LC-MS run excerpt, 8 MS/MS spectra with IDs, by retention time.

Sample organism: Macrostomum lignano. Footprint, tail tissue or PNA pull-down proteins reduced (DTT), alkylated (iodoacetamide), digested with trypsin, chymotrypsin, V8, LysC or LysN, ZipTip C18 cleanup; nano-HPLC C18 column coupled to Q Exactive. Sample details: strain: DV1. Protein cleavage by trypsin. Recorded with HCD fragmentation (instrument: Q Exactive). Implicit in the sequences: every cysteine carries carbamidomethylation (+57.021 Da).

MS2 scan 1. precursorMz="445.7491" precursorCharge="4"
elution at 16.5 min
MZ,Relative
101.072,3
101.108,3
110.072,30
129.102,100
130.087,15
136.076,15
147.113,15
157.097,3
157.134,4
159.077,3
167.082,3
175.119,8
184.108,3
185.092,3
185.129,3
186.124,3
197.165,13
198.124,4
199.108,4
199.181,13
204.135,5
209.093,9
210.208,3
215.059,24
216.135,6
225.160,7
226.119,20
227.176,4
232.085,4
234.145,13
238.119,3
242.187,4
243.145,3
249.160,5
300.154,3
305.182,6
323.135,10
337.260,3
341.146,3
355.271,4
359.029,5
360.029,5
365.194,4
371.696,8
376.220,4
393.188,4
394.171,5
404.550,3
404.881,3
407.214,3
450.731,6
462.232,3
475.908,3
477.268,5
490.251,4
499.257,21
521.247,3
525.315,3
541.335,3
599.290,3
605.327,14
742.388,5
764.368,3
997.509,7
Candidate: KLIADNKPSAHGATAASK, 99%
Bond coverage: 13 of 17
Stretches of unproven order: K1-L2, A4-D5, N6-K7, G12-A13
Peak labels: y1-18 129.102, imm H 110.072, y11^2+ 499.257, y1 147.113, y1-17 130.087, y7 605.327, y2 234.145, y8^2+ 371.696, y11 997.509, b2-17 225.160, y3 305.182, y10^2+ 450.731, y2-18 216.135, y5 477.268, y8 742.388, b2 242.187, y11-18^2+ 490.251, b3 355.271, y4 376.220, int. PSAH 393.188, b3-18 337.260, b5 541.335, a1 101.108, y9^2+ 407.214, y15^3+ 475.908, int. IAD 300.154, int. PSAHGA 521.247

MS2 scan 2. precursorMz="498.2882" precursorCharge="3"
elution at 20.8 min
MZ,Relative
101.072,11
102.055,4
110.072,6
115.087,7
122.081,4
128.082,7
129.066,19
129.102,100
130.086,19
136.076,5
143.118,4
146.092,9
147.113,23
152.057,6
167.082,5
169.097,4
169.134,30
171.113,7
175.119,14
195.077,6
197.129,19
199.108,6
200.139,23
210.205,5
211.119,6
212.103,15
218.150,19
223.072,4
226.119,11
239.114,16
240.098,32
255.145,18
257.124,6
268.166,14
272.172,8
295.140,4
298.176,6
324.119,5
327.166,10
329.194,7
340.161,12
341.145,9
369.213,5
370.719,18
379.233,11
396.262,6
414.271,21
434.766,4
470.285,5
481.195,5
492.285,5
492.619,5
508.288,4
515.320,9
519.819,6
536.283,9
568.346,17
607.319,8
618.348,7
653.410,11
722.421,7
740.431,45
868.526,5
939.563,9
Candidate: QQTPVAKPQTPVAK, 99%
Bond coverage: 10 of 13
Stretches of unproven order: P8-Q9, P11-V12
Peak labels: y1-18 129.102, y7 740.431, b2-17 240.098, int. PV-28 169.134, y1 147.113, y2-18 200.139, y4 414.271, int. PV 197.129, y2 218.150, y1-17 130.086, y7^2+ 370.719, y11^2+ 568.346, b2-18 239.114, int. PVA 268.166, b3-18 340.161, a1 101.072, y11^3+ 379.233, int. PQ 226.119, int. QTP 327.166, y5 515.320, y9 939.563, b3-17 341.145, b5-18 536.283, b6-18 607.319, y7-18 722.421, int. VA 171.113, int. TP 199.108, b2 257.124, y10^2+ 519.819, y4-18 396.262, int. TPV 298.176, int. TPVA 369.213, y9^2+ 470.285, y8 868.526, parent-18^3+ isotope 492.619, parent-18^3+ 492.285, y8^2+ 434.766, int. VA-28 143.118

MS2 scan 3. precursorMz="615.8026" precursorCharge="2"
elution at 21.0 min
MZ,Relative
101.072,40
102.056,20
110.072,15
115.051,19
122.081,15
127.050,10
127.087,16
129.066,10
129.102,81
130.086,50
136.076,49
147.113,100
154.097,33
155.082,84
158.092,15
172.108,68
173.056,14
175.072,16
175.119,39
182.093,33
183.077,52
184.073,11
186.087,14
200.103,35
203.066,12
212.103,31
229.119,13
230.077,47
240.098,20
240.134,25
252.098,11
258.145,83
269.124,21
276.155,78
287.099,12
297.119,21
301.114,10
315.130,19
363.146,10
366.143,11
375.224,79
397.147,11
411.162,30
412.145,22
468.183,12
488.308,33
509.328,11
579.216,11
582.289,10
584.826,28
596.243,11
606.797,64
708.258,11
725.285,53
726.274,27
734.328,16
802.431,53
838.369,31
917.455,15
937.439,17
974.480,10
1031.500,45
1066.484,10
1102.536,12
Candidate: QAGGDGQEIVEK, 99%
Bond coverage: 9 of 11
Stretches of unproven order: G6-E8
Peak labels: y1 147.113, y2-18 258.145, y1-18 129.102, y3 375.224, y2 276.155, a2 172.108, parent-18^2+ 606.797, y7 802.431, b8-18 725.285, b2-17 183.077, y1-17 130.086, int. GGD 230.077, y10 1031.500, a1 101.072, b2 200.103, b2-18 182.093, y4 488.308, b9-18 838.369, b5-18 411.162, b8-17 726.274, b5-17 412.145, b4-17 297.119, imm E 102.056, b3-17 240.098, int. GG 115.051, int. GQE 315.130, b10-18 937.439, y8 917.455, int. GQ-28 158.092, int. GQ 186.087, int. GD 173.056, int. VE 229.119, int. GGDG 287.099, b6-18 468.183, y11 1102.536, b7-18 596.243, b11-18 1066.484, y9 974.480, int. AG 129.066, int. DGQ 301.114

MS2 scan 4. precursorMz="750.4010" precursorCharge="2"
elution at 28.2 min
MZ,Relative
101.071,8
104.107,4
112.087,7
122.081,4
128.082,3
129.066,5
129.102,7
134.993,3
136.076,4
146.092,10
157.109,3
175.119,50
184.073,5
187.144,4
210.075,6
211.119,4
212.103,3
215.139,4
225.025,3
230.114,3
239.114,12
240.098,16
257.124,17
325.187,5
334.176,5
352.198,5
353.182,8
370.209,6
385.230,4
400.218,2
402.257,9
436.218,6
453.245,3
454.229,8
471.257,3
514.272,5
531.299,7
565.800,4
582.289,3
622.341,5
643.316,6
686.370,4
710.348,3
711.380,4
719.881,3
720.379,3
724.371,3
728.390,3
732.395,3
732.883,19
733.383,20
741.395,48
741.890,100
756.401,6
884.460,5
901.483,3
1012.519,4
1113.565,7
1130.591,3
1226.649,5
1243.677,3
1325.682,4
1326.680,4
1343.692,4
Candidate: QQLTQQLEEARR, 99%
Bond coverage: 8 of 11
Stretches of unproven order: Q6-E8, A10-R11
Peak labels: parent-17^2+ 741.890, y1 175.119, parent-18^2+ 741.395, b2 257.124, b2-17 240.098, b2-18 239.114, y3 402.257, b3-17 353.182, b4-17 454.229, a1 101.071, imm R-17 112.087, y4 531.299, y9-17 1113.565, y5-17 643.316, y6-17 756.401, b3 370.209, y10^2+ 622.341, y7-17 884.460, y10-17 1226.649, b3-18 352.198, y4-17 514.272, b11 isotope 1326.680, y3-17 385.230, y8-17 1012.519, int. LT 215.139, int. LT-28 187.144, y9^2+ 565.800, y11^2+ 686.370, b11 1325.682, y9 1130.591, int. TQ-18 212.103, b4-18 453.245, y10 1243.677, int. TQ 230.114, b4 471.257, b6-17 710.348, y1-18 157.109, b5-17 582.289, y7 901.483

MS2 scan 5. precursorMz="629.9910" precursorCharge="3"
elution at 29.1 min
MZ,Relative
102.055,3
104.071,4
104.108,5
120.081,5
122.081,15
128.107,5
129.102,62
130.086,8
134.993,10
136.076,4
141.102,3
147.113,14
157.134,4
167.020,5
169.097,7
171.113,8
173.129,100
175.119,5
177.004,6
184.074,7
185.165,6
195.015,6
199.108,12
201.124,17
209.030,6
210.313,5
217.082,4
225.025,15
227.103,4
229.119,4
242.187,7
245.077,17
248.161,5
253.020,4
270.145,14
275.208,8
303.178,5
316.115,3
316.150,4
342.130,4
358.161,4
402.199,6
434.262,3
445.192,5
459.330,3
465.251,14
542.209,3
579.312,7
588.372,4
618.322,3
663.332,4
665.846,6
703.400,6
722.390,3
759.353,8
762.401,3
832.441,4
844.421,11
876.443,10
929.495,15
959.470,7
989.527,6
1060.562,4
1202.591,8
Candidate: SIDEIKSADPEDEALKK, 99%
Bond coverage: 12 of 16
Stretches of unproven order: S1-I2, S7-D9, A14-L15
Peak labels: a2 173.129, y1-18 129.102, int. DE 245.077, b2 201.124, y8 929.495, y8^2+ 465.251, y1 147.113, y15^2+ 844.421, y1-17 130.086, y11 1202.591, y2 275.208, int. IK 242.187, b9 959.470, int. KSAD 402.199, y6 703.400, y12^2+ 665.846, b4 445.192, int. IDE 358.161, int. PE 227.103, int. ID 229.119, y7 832.441, y5 588.372, int. DPE 342.130, int. DE-28 217.082, b3 316.150, y4 459.330, imm E 102.055, y13^2+ 722.390, int. PEDEA 542.209, int. DEA 316.115
Probably mixed in: TPAINVNDSVTK [z=2] - b2 199.108, y2 248.161, b3 270.145, y4 434.262, y6 663.332, y7 762.401, y8 876.443, y9 989.527, y10 1060.562

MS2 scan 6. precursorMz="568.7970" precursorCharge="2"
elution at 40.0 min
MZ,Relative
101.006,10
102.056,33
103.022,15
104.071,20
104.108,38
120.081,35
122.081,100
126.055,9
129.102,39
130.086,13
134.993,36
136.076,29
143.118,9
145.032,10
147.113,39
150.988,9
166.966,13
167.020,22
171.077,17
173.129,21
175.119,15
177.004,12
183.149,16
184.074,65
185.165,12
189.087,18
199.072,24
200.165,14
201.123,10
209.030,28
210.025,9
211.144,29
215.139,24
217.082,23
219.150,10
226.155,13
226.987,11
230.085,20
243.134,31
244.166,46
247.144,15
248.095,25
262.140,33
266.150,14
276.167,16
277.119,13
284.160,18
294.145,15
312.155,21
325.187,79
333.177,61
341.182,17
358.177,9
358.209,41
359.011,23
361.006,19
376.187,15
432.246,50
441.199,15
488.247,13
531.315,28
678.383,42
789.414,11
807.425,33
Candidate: ESIEFVVADK, 99%
Bond coverage: 8 of 9
Stretches of unproven order: E1-S2
Peak labels: y3 333.177, y4 432.246, y6 678.383, y1-18 129.102, y1 147.113, imm F 120.081, y7 807.425, a1 102.056, y2 262.140, y5 531.315, b2-18 199.072, b2 217.082, b3-18 312.155, a2 189.087, b4-18 441.199, int. EFV 376.187, y1-17 130.086, y7-18 789.414, int. EFV-18 358.177

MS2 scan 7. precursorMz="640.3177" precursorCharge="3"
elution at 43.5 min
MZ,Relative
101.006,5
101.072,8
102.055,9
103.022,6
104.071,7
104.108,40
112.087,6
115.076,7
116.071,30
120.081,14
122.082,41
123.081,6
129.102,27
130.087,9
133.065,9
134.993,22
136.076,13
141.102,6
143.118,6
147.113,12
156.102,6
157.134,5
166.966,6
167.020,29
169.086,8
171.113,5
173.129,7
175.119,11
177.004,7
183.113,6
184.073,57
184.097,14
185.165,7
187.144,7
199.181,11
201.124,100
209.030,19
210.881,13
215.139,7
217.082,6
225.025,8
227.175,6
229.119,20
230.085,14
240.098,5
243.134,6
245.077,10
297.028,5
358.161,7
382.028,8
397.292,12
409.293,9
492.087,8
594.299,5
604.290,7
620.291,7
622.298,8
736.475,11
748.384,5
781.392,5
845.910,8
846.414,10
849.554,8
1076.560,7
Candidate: DIEDLEQSLQKSEQEK, 90%
Bond coverage: 6 of 15
Stretches of unproven order: D1-I2, D4-Q7, S8-Q10, S12-E15
Peak labels: a2 201.124, y1-18 129.102, b2 229.119, y1 147.113, y14^2+ isotope 846.414, imm E 102.055, y1-17 130.087, imm Q 101.072, y14^2+ 845.910, y5 620.291, y9 1076.560, b3 358.161, y6 748.384, y13^2+ 781.392, y10-17^2+ 594.299

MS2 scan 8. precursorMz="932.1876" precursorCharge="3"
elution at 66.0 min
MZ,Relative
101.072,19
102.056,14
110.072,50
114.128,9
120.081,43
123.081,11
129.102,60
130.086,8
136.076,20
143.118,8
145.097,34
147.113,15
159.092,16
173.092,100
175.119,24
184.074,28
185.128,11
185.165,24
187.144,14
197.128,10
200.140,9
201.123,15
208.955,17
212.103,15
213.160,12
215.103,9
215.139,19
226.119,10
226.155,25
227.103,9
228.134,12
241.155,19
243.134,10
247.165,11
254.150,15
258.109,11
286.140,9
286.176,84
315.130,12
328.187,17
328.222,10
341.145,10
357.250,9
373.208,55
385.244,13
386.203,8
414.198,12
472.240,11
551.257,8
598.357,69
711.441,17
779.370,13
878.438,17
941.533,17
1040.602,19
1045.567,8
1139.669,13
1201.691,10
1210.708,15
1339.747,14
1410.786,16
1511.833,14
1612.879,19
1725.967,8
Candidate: TALVDAAGVASLLTTAEAVVTEIPKPEK, 99%
Bond coverage: 16 of 27
Stretches of unproven order: T1-A2, D5-L12, T21-E22, P24-K25, P26-E27
Peak labels: b2 173.092, b3 286.176, y5 598.357, y1-18 129.102, y3 373.208, a2 145.097, int. PK 226.155, int. LV-28 185.165, y9 1040.602, y15 1612.879, int. LT 215.139, y8 941.533, int. LVD 328.187, y6 711.441, y13 1410.786, y11 1210.708, y1 147.113, int. SL 201.123, y12 1339.747, int. LT-28 187.144, imm E 102.056, y14 1511.833, b4 385.244, y10 1139.669, int. DAAG 315.130, int. LV 213.160, int. AGV 228.134, int. DAA 258.109, int. AL 185.128, int. EI 243.134, int. LT-18 197.128, int. LLT 328.222, a4 357.250, int. PE 227.103, int. VDA 286.140, int. VD 215.103, y16 1725.967, y1-17 130.086